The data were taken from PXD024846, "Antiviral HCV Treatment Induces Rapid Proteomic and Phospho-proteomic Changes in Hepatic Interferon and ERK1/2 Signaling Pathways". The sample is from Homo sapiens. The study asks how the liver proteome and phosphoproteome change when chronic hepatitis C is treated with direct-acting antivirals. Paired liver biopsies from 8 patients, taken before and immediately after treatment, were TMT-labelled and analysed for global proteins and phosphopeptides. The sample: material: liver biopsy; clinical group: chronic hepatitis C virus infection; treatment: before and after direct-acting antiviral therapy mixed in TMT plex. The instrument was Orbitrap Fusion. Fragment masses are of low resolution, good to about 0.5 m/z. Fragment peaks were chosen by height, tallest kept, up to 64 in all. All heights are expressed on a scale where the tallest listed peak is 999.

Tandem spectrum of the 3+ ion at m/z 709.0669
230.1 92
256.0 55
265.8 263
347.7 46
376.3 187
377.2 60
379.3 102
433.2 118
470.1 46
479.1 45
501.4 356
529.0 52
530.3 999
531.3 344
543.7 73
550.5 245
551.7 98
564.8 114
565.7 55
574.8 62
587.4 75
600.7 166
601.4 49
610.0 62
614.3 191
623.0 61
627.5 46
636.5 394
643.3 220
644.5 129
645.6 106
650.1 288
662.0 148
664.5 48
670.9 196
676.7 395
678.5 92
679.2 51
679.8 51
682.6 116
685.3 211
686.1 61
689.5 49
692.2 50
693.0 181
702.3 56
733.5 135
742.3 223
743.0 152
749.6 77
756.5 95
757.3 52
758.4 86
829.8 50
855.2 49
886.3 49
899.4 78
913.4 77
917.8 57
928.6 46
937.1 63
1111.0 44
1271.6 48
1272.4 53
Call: [+229.1629]-K[+229.1629]TS[+79.9663]EDQAAILPGK[+229.1629]
Reliability: fair
Not ruled out: [+229.1629]-K[+229.1629]T[+79.9663]SEDQAAILPGK[+229.1629] - speculative
Too few site-determining ions to place the modification firmly.
Protein's organism: Homo sapiens
Peaks accounted for, assuming the first:
230.1 92 ?
256.0 55 ?
265.8 263 y3^2
347.7 46 ?
376.3 187 y1
377.2 60 y1 M+1
379.3 102 b3-98^2
433.2 118 y2
470.1 46 ?
479.1 45 ?
501.4 356 b5-98^2
529.0 52 ?
530.3 999 y3
531.3 344 y3 M+1
543.7 73 ?
550.5 245 b5^2
551.7 98 ?
564.8 114 ?
565.7 55 ?
574.8 62 ?
587.4 75 b1
600.7 166 b7-98^2
601.4 49 ?
610.0 62 ?
614.3 191 b6^2
623.0 61 ?
627.5 46 ?
636.5 394 ?
643.3 220 y4
644.5 129 ?
645.6 106 ?
650.1 288 b7^2
662.0 148 ?
664.5 48 ?
670.9 196 ?
676.7 395 prec-98^3
678.5 92 ?
679.2 51 ?
679.8 51 ?
682.6 116 ?
685.3 211 b8^2
686.1 61 ?
689.5 49 ?
692.2 50 ?
693.0 181 b9-98^2
702.3 56 ?
733.5 135 ?
742.3 223 b9^2
743.0 152 ?
749.6 77 b10-98^2
756.5 95 y5
757.3 52 ?
758.4 86 ?
829.8 50 ?
855.2 49 ?
886.3 49 ?
899.4 78 ?
913.4 77 ?
917.8 57 ?
928.6 46 ?
937.1 63 ?
1111.0 44 ?
1271.6 48 b8-98
1272.4 53 ?